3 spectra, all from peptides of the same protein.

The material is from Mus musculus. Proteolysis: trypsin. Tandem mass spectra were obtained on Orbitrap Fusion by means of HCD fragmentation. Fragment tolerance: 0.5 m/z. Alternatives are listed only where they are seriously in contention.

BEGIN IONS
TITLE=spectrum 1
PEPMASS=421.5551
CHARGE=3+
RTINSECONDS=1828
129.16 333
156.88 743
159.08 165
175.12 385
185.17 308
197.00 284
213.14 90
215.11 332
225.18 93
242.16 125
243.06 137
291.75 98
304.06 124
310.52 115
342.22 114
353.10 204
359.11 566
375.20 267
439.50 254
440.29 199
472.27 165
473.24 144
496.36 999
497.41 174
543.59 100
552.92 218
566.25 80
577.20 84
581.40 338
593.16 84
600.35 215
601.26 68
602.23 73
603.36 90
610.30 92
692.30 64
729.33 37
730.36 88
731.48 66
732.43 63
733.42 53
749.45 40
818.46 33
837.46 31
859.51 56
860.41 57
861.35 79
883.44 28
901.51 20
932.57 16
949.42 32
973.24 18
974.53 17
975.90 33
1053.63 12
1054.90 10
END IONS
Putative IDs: {"TGILEESMARR": 0.99}
Ions assigned:
- y8(2+), 496.36
- y1, 175.12
- y10(2+), 581.40
- y6(2+), 375.20
- y9(2+), 552.92
- b2, 159.08
- y5(2+), 310.52
- y5-NH3, 603.36
- b7, 730.36
- b8, 861.35
- y5-H2O, 602.23
- y7-H2O, 860.41
- y6, 749.45
- b9, 932.57

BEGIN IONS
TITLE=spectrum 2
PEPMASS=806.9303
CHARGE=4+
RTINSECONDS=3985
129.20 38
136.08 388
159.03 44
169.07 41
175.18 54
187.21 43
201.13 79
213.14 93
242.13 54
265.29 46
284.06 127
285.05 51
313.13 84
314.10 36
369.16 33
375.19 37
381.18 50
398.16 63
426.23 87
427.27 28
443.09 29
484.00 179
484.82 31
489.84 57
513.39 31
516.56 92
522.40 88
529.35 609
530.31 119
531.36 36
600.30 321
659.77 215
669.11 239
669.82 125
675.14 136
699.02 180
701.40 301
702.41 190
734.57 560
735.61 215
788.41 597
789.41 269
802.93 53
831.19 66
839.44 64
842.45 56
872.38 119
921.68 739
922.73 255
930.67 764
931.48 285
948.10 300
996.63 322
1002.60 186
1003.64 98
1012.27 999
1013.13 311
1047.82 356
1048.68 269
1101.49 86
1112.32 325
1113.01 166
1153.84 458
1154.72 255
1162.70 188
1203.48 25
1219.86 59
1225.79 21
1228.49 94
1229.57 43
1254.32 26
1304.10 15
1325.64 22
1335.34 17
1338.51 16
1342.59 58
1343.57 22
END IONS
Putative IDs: {"SPVLERRPLGNFTPPPTYAETLSTAPVASR": 0.95}
Ions assigned:
- b18(2+), 1012.27
- b17(2+), 930.67
- y5, 529.35
- y8, 788.41
- b13(2+), 734.57
- b21-H2O(2+), 1153.84
- immonium Y, 136.08
- b19(2+), 1047.82
- b20(2+), 1112.32
- y6, 600.30
- y7, 701.40
- y8 isotope, 789.41
- b21(2+), 1162.70
- y10, 1002.60
- b19(3+), 699.02
- b18(3+) or b12-H2O(2+), 675.14
- b3, 284.06
- y5 isotope, 530.31
- y1, 175.18
- y5(2+), 265.29

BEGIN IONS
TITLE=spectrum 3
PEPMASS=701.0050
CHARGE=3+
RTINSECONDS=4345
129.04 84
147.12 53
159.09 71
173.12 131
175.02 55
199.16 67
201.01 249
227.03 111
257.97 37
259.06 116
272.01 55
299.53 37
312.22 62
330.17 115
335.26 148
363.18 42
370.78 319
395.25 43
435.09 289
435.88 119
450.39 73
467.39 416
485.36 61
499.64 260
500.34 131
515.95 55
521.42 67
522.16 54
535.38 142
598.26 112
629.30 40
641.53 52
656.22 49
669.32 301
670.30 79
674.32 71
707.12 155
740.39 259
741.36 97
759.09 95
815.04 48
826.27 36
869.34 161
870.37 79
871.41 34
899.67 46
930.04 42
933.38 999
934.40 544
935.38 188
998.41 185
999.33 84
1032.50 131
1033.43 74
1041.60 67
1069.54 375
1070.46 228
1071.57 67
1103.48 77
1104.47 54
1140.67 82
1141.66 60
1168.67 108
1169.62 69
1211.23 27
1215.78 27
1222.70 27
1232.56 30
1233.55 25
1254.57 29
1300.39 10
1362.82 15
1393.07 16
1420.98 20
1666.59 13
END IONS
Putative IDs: {"DRASPAAAEEAVPEWASCLK": 0.99}
Ions assigned:
- y8, 933.38
- y8 isotope, 934.40
- y8(2+), 467.39
- b11, 1069.54
- b8(2+), 370.78
- b7, 669.32
- b9(2+), 435.09
- b10(2+), 499.64
- b8, 740.39
- b11 isotope, 1070.46
- b10, 998.41
- b9, 869.34
- b7(2+), 335.26
- b11(2+), 535.38
- y9, 1032.50
- b6, 598.26
- b12, 1168.67
- b8 isotope, 741.36
- b10 isotope, 999.33
- y1-H2O, 129.04
- b7 isotope, 670.30
- b9 isotope, 870.37
- y10, 1103.48
- y9 isotope, 1033.43
- immonium W, 159.09
- b12 isotope, 1169.62
- b2, 272.01
- y10 isotope, 1104.47
- y1, 147.12
- y3, 363.18
- b6(2+), 299.53
- b16(2+), 826.27
- y11, 1232.56
- y11 isotope, 1233.55

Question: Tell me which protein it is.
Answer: Synaptopodin (Synpo, Q8CC35).

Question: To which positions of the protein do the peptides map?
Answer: SPVLERRPLGNFTPPPTYAETLSTAPVASR (535-564), TGILEESMARR (595-605), DRASPAAAEEAVPEWASCLK (669-688).

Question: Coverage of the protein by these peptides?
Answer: Residue count: 61 covered of 929 total (7%).